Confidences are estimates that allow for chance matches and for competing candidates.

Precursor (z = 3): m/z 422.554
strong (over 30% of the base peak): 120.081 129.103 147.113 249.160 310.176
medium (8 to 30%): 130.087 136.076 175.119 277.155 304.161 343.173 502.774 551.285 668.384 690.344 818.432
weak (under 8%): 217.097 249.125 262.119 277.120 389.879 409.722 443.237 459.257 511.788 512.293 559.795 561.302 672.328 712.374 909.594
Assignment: FNSVKEKEER (99%)
Molecular formula: C54H88N16O19
Intensity explained: 33%
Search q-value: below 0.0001
Precursor neutral mass: 1264.640 Da
Residues whose order the peaks leave open: K7-E8
Identified fragments: 120.081 is imm. F | 502.774 is y8++ | 690.344 is y5 | 551.285 is y9-NH3++ | 304.161 is y2 | 818.432 is y6 | 175.119 is y1 | 559.795 is y9++ | 561.302 is y4 | 409.722 is y6++ | 262.119 is b2 | 459.257 is y7++ | 672.328 is y5-H2O

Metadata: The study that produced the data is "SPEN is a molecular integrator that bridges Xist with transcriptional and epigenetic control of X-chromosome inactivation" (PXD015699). The sample comes from Mus musculus. Proteolytic enzyme: trypsin. These are HCD spectra acquired on Q Exactive HF-X.